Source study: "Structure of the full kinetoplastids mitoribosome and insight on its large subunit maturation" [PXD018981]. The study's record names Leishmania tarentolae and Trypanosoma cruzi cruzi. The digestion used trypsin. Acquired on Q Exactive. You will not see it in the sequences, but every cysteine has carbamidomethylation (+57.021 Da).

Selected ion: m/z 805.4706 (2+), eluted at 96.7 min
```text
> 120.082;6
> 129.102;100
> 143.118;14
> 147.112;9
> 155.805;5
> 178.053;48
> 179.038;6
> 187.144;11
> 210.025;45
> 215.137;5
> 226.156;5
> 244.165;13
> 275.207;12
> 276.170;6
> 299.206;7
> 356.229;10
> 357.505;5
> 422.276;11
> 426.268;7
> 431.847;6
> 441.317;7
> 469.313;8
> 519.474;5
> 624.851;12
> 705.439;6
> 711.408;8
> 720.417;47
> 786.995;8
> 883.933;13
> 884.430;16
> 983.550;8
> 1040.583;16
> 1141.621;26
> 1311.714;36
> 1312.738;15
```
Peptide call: AVKGLTGGVEYLFKK
Probability: 0.99
PTMs: none
Calculated monoisotopic mass: 1608.9239 Da
Precursor error: +1.7 ppm
Explained intensity: 58%
Backbone bonds with an ion: 9 of 14
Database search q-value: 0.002
Precursor neutral mass: 1608.927 Da
Stretches of unproven order: A1-V2, G8-L12
Identified fragments:
```text
> 120.082;6 [F immonium]
> 129.102;100 [y1-H2O]
> 143.118;14 [a2]
> 147.112;9 [y1]
> 155.805;5 [unknown]
> 178.053;48 [unknown]
> 179.038;6 [unknown]
> 187.144;11 [unknown]
> 210.025;45 [unknown]
> 215.137;5 [unknown]
> 226.156;5 [unknown]
> 244.165;13 [unknown]
> 275.207;12 [y2]
> 276.170;6 [unknown]
> 299.206;7 [b3]
> 356.229;10 [b4]
> 357.505;5 [unknown]
> 422.276;11 [y3]
> 426.268;7 [unknown]
> 431.847;6 [unknown]
> 441.317;7 [a5]
> 469.313;8 [b5]
> 519.474;5 [unknown]
> 624.851;12 [unknown]
> 705.439;6 [unknown]
> 711.408;8 [y13-H2O^2]
> 720.417;47 [y13^2]
> 786.995;8 [unknown]
> 883.933;13 [unknown]
> 884.430;16 [unknown]
> 983.550;8 [y8]
> 1040.583;16 [y9]
> 1141.621;26 [y10]
> 1311.714;36 [y12]
> 1312.738;15 [unknown]
```